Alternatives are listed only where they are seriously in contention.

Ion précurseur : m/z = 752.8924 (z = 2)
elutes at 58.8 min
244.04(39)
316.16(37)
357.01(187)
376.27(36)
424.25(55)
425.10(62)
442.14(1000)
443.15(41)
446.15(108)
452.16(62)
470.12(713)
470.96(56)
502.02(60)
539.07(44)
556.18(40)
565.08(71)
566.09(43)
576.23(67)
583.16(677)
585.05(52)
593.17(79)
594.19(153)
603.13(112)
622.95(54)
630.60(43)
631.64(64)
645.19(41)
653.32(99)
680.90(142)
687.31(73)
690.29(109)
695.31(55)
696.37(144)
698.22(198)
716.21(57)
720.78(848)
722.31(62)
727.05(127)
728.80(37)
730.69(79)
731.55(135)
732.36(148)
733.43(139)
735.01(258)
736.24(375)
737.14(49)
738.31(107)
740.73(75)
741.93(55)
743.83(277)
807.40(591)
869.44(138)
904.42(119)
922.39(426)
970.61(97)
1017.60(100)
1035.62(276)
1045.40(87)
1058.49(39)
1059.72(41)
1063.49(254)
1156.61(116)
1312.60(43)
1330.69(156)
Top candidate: [Acetyl]-AENLLDGPPNPK[Acetyl]R
Assignment confidence: very strong, 99%
Precursor error: +1.4 ppm | Intensity explained: 60% | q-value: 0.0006 | Species: Homo sapiens | Precursor neutral mass: 1503.770 Da | Order not shown by the fragments: E2-N3, G7-P8, P11-K12
Identified fragments:
- y(3), 442.14
- y(4), 556.18
- y(5), 653.32
- y(7), 807.40
- y(8), 922.39
- y(9), 1035.62
- y(12)++, 696.37
- b(3), 357.01
- b(4), 470.12
- b(5), 583.16
- b(6), 698.22
- b(10), 1063.49
- b(12), 1330.69
- y(3)-H2O, 424.25
- y(3)-NH3, 425.10
- y(4)-NH3, 539.07
- y(6)-H2O, 732.36
- y(8)-H2O, 904.42
- y(9)-H2O, 1017.60
- b(4)-H2O, 452.16
- b(5)-H2O, 565.08
- b(7)-NH3, 738.31
- b(10)-H2O, 1045.40
- b(12)-H2O, 1312.60
- p-H2O++, 743.83
- y(3) isotope, 443.15
- b(4) isotope, 470.96

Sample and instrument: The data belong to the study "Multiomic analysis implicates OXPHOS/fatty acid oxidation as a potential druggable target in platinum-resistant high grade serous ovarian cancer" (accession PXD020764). This one is from Homo sapiens. Conditions of this sample: material: cells; health: high grade serous ovarian cancer; extract: acetyl-lysine peptide enrichment (acetylome); multiplexed conditions: cell line pairs (platinum-sensitive and resistant), carboplatin 8 h, 24 h or vehicle, plus bridge channel. The protease here was trypsin. Measured on Orbitrap Fusion (CID). Fragment m/z values are accurate only to about 0.5.